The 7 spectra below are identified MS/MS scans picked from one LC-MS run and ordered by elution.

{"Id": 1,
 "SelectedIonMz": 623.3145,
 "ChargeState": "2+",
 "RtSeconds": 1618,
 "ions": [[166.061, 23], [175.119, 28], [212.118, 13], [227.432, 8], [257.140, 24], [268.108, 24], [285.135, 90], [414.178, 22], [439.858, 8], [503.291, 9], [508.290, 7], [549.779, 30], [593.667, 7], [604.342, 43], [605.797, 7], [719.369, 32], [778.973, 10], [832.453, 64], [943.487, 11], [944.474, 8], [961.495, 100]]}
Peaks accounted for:
ion	m/z
y1	175.119
a2	257.140
b2	285.135
b3	414.178
y4	503.291
y9 2+	549.779
y5	604.342
y6	719.369
y7	832.453
y8-H2O	943.487
y8-NH3	944.474
y8	961.495
Candidates:
1. FHELDTEAKR: 0.99
Intensity explained: 81%

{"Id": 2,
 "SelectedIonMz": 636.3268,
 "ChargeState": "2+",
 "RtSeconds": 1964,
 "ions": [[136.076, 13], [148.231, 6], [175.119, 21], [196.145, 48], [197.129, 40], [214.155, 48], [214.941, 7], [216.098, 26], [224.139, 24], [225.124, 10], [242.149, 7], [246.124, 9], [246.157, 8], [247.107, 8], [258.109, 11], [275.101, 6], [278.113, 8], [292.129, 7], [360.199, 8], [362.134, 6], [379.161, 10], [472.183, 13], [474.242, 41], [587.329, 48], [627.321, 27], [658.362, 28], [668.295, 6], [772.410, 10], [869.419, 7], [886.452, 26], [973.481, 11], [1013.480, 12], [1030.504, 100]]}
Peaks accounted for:
ion	m/z
y1	175.119
a2	214.155
b2-H2O	224.139
b2-NH3	225.124
b2	242.149
y2	246.157
y3	360.199
y4	474.242
y5	587.329
p-H2O 2+	627.321
y6	658.362
b7-NH3	668.295
y7	772.410
y8-NH3	869.419
y8	886.452
y9	973.481
y10-NH3	1013.480
y10	1030.504
Candidates:
1. QIGSNNALNNAR: 0.99
Intensity explained: 67%

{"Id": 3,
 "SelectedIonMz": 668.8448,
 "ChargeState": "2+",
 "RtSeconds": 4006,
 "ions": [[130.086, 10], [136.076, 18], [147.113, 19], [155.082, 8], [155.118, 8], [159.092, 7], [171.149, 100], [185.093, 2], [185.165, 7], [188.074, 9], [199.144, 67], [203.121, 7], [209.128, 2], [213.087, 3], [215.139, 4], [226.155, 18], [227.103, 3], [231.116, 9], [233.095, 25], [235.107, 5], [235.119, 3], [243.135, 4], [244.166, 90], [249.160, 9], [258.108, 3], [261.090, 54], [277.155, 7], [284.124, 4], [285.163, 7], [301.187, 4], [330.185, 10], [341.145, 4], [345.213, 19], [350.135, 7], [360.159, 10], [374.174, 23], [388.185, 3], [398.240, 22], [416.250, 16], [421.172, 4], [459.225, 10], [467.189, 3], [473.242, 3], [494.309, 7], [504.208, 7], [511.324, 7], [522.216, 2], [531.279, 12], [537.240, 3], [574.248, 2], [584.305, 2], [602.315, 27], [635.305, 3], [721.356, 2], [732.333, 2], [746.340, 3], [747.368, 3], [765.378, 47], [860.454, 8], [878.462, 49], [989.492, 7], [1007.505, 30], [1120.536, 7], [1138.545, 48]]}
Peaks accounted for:
ion	m/z
y1-NH3	130.086
imm Y	136.076
y1	147.113
a2	171.149
b2	199.144
int VM-CO	203.121
int EL-CO	215.139
y2-H2O	226.155
int VM	231.116
int ME-CO	233.095
int YA	235.107
int EL	243.135
y2	244.166
int LY-CO	249.160
int ADA	258.108
int ME	261.090
int LY	277.155
b3	330.185
y3	345.213
int YAD	350.135
int VME	360.159
int MEL	374.174
y4-H2O	398.240
y4	416.250
int YADA	421.172
b4	459.225
int VMEL	473.242
y5	531.279
int MELY	537.240
y6-H2O	584.305
y6	602.315
y7-H2O	747.368
y7	765.378
y8-H2O	860.454
y8	878.462
y9-H2O	989.492
y9	1007.505
y10-H2O	1120.536
y10	1138.545
Candidates:
1. VVMELYADATPK: 0.99
Intensity explained: 88%

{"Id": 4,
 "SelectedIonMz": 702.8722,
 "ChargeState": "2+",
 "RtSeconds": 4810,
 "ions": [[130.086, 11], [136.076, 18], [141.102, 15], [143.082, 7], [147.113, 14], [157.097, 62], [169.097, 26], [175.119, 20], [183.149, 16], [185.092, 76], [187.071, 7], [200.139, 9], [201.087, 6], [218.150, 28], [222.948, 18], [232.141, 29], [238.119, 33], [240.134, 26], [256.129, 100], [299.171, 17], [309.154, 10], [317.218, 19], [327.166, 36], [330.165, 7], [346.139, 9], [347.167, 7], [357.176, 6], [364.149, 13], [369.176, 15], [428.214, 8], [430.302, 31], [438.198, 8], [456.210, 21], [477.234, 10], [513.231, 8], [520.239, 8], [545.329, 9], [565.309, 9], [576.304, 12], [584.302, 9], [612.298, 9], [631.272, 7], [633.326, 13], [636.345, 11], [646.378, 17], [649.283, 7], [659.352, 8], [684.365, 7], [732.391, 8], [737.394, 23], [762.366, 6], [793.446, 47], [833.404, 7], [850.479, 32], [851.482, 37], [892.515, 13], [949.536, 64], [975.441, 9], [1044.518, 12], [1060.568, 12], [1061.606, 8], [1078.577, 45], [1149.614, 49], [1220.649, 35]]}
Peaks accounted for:
ion	m/z
y1-NH3	130.086
int PA-CO	141.102
int AA	143.082
y1	147.113
a2	157.097
int PA	169.097
b2	185.092
int EG	187.071
y2-H2O	200.139
int AE	201.087
y2	218.150
b3-H2O	238.119
int PAA	240.134
b3	256.129
a4	299.171
b4-H2O	309.154
y3	317.218
b4	327.166
int TDL	330.165
int FTD-H2O	346.139
int AEGV	357.176
int FTD	364.149
int PAAE	369.176
a5	428.214
y4	430.302
b5-H2O	438.198
b5	456.210
int FTDL	477.234
b6	513.231
y5	545.329
a7	584.302
b7	612.298
y6	646.378
y13 2+	659.352
y7	793.446
y8	892.515
y9	949.536
b10	975.441
y10-H2O	1060.568
y10	1078.577
y11	1149.614
y12	1220.649
Candidates:
1. SPAAEGVFTDLVAK: 0.99
Intensity explained: 75%

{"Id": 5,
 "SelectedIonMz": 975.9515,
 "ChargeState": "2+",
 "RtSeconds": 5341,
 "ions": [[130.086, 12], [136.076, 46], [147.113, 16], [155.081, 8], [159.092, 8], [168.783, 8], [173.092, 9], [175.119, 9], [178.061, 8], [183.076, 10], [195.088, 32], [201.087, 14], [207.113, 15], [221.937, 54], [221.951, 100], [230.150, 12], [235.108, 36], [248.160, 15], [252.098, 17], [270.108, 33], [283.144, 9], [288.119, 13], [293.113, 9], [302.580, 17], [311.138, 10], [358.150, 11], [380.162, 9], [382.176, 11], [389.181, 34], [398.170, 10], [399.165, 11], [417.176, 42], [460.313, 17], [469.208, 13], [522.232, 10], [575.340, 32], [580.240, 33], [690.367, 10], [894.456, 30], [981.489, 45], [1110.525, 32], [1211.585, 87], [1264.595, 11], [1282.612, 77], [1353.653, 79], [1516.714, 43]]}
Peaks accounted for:
ion	m/z
y1-NH3	130.086
imm Y	136.076
y1	147.113
a2	173.092
b2-H2O	183.076
b2	201.087
int SF-CO	207.113
y2-H2O	230.150
int SF	235.108
y2	248.160
b3-H2O	270.108
int FY-CO	283.144
b3	288.119
int FY	311.138
int SFY-H2O	380.162
int FYA	382.176
int SFY	398.170
b4-H2O	417.176
y4	460.313
int ASFY	469.208
y5	575.340
b5-H2O	580.240
y6	690.367
y8	894.456
y9	981.489
y10	1110.525
y11	1211.585
y12-H2O	1264.595
y12	1282.612
y13	1353.653
y14	1516.714
Candidates:
1. EASFYAATESGFDDLVTK: 0.99
Intensity explained: 71%

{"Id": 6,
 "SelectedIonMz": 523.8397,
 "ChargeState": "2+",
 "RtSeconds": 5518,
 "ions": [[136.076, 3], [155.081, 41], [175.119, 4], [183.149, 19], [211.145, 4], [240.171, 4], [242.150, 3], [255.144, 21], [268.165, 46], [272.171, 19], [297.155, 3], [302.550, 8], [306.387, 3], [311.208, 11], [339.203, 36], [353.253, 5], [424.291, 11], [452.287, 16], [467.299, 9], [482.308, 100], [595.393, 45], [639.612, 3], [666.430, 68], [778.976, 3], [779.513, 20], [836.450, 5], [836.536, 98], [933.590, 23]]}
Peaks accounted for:
ion	m/z
int PG	155.081
y1	175.119
a2	183.149
b2	211.145
a3	240.171
int GLA	242.150
y2-NH3	255.144
b3	268.165
y2	272.171
int PGLA	339.203
a5	424.291
b5	452.287
y9 2+	467.299
y4	482.308
y5	595.393
y6	666.430
y7	779.513
y8	836.536
y9	933.590
Candidates:
1. IPGLALPIPR: 0.99
Intensity explained: 93%

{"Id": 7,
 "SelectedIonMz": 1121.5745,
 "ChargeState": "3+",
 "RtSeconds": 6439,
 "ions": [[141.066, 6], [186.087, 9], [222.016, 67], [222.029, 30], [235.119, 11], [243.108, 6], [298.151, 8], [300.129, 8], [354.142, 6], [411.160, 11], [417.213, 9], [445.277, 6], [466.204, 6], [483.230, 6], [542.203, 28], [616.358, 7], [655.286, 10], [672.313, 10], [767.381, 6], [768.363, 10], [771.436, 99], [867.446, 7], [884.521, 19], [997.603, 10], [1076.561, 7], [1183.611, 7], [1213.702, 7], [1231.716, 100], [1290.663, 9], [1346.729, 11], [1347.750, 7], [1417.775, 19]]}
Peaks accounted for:
ion	m/z
b2	186.087
int PH	235.119
b3	243.108
b4	300.129
b5-NH3	354.142
b6-NH3	411.160
y4	445.277
b7-NH3	542.203
y12 2+	616.358
b8-NH3	655.286
b8	672.313
b9-H2O	767.381
b9-NH3	768.363
y8	771.436
b10-NH3	867.446
y9	884.521
y10	997.603
y12-H2O	1213.702
y12	1231.716
y13	1346.729
y14	1417.775
Candidates:
1. NAGGAGMILVNGEAYGEELVADPHLLPAASLGQK: 0.90
Intensity explained: 71%

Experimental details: This one is from Cajanus cajan. Sample conditions: material: leaf. Digestion of the proteins employed trypsin. Note that the instrument was Q Exactive HF.